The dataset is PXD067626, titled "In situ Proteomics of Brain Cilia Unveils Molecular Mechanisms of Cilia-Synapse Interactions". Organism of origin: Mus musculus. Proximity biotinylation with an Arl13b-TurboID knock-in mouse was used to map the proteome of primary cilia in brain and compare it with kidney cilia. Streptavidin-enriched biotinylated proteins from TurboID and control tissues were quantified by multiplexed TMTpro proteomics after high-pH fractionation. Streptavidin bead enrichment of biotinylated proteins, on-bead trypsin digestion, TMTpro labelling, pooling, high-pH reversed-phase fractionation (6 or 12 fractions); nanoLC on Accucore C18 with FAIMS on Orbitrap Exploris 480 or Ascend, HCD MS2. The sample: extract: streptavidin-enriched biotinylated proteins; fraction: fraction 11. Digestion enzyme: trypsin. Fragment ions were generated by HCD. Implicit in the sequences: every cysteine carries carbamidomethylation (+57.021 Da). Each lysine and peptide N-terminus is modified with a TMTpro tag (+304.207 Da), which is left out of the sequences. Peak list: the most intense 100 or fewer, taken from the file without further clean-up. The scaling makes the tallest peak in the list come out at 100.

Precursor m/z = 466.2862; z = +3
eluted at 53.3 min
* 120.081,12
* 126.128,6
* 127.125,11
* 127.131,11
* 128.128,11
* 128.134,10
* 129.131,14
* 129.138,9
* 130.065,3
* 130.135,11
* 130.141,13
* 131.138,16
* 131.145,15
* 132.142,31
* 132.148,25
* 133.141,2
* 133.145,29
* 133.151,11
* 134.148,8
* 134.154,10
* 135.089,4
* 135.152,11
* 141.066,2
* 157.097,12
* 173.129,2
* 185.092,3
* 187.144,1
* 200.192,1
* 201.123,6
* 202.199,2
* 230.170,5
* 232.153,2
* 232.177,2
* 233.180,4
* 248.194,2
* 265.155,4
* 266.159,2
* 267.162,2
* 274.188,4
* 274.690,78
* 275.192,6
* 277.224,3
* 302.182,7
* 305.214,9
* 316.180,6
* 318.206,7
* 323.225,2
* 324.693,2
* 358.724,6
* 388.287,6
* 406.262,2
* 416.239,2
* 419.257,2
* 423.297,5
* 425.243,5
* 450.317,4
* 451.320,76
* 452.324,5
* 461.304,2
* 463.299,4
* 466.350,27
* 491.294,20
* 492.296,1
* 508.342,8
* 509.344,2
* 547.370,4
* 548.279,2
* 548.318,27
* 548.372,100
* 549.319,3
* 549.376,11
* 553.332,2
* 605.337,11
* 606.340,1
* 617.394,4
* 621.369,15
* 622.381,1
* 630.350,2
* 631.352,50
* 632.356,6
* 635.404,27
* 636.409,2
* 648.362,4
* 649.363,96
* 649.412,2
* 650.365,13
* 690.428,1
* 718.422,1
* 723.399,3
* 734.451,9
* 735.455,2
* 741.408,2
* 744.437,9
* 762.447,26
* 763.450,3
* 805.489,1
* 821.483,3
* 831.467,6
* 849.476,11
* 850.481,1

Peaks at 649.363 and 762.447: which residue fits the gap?
Measured gap 113.084 versus residue mass 113.084: a match to leucine or isoleucine (L/I).

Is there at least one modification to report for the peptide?
Negative.

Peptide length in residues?
7 residues.

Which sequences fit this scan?
WGTISPK
Probability correct: 0.99

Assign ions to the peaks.
126.128 [reporter] | 127.125 [reporter] | 127.131 [reporter] | 128.128 [reporter] | 128.134 [reporter] | 129.131 [reporter] | 129.138 [reporter] | 130.135 [reporter] | 130.141 [reporter] | 131.138 [reporter] | 131.145 [reporter] | 132.142 [reporter] | 132.148 [reporter] | 133.141 [reporter] | 133.145 [reporter] | 133.151 [reporter] | 134.148 [reporter] | 134.154 [reporter] | 135.152 [reporter] | 157.097 [internal-SP-CO] | 173.129 [internal-IS-CO] | 185.092 [internal-SP] | 201.123 [internal-IS] | 274.690 [y2²⁺] | 275.192 [y2²⁺+i] | 305.214 [cleaved tag] | 318.206 [y3²⁺] | 451.320 [y1] | 452.324 [y1+i] | 463.299 [a1] | 491.294 [b1] | 492.296 [b1+i] | 548.318 [b2] | 548.372 [y2] | 549.319 [b2+i] | 549.376 [y2+i] | 617.394 [y3-H2O] | 621.369 [a3] | 631.352 [b3-H2O] | 632.356 [b3-H2O+i] | 635.404 [y3] | 636.409 [y3+i] | 649.363 [b3] | 650.365 [b3+i] | 734.451 [a4] | 735.455 [a4+i] | 744.437 [b4-H2O] | 762.447 [b4] | 763.450 [b4+i] | 821.483 [a5] | 831.467 [b5-H2O] | 849.476 [b5] | 850.481 [b5+i]